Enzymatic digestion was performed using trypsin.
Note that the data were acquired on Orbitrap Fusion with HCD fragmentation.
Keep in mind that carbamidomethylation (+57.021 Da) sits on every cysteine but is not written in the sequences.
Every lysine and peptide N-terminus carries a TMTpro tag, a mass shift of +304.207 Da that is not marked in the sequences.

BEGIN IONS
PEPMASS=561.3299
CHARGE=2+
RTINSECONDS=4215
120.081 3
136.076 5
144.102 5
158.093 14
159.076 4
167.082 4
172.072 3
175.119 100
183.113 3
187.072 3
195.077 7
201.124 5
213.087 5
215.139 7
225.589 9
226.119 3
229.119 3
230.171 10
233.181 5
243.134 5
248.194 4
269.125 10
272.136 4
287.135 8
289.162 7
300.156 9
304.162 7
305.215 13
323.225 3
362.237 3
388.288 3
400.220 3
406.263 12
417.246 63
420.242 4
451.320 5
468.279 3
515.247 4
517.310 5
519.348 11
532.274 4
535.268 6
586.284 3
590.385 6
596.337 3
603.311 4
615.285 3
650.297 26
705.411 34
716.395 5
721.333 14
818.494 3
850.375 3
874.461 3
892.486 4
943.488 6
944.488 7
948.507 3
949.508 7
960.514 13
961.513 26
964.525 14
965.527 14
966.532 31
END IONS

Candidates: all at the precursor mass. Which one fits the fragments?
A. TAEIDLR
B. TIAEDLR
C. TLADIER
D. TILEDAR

Select C (TLADIER). Ion matches (b and y): 3 for A, 7 for B, 11 for C and 5 for D.

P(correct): 85%
Could also be: TLADLER (prob. 10%)
Peak identities (top candidate): 158.093 y1-NH3 | 159.076 internal-AD-CO | 175.119 y1 | 187.072 internal-AD | 201.124 internal-DI-CO | 215.139 internal-IE-CO | 229.119 internal-DI | 243.134 internal-IE | 287.135 y2-NH3 | 300.156 internal-LAD | 304.162 y2 | 305.215 cleaved tag | 400.220 y3-NH3 | 406.263 b1 | 417.246 y3 | 515.247 y4-NH3 | 519.348 b2 | 532.274 y4 | 586.284 y5-NH3 | 590.385 b3 | 603.311 y5 | 705.411 b4 | 716.395 y6 | 818.494 b5